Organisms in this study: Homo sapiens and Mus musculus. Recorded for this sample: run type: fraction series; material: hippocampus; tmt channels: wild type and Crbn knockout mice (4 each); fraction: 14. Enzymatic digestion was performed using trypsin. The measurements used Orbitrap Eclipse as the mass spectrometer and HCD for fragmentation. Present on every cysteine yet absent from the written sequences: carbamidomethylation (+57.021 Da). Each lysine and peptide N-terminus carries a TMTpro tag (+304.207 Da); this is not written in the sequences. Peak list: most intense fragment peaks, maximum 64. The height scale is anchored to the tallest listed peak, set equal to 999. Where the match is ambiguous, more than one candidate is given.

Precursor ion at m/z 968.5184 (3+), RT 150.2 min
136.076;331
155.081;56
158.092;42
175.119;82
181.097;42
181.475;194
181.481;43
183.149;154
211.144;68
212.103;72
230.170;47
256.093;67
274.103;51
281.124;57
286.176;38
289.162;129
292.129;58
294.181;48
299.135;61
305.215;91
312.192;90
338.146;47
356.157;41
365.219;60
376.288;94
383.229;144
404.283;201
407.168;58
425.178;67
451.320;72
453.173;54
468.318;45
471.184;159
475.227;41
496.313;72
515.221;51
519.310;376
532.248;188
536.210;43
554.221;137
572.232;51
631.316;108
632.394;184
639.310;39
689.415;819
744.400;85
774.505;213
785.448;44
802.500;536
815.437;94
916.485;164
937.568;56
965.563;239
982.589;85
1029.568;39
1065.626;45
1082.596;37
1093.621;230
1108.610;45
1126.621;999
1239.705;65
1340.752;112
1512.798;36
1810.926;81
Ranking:
#1 VDLGIYQPGGSGDTIPITALVGGEGGR, 0.99
Calculated mass: 2902.5361 Da | Precursor error: -0.9 ppm | Explained intensity: 85% | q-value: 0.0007 | Protein match: Misshapen-like kinase 1 (Mink1, Q9JM52) | Protein positions: 931-957 | Taxon: Mus musculus
Interpreted peaks:
y(1): 175.119
y(3): 289.162
y(5): 475.227
y(6): 532.248
y(7): 631.316
y(8): 744.400
y(9): 815.437
y(10): 916.485
y(11): 1029.568
y(12): 1126.621
y(13): 1239.705
y(14): 1340.752
y(16): 1512.798
y(20): 1810.926
b(1): 404.283
b(2): 519.310
b(3): 632.394
b(4): 689.415
b(5): 802.500
b(6): 965.563
b(7): 1093.621
y(1)-NH3: 158.092
y(6)-NH3: 515.221
y(12)-H2O: 1108.610
a(1): 376.288
a(5): 774.505
a(6): 937.568
a(7): 1065.626
int(PG): 155.081
int(IP-CO): 183.149
int(IP): 211.144
int(PGG): 212.103
int(GDT-H2O): 256.093
int(GDT): 274.103
int(ITA): 286.176
int(YQ): 292.129
int(TIP-H2O): 294.181
int(PGGS): 299.135
int(TIP): 312.192
int(PGGSG): 356.157
int(PITA): 383.229
int(PGGSGD): 471.184
int(PITAL): 496.313
imm Y: 136.076
cleaved tag: 305.215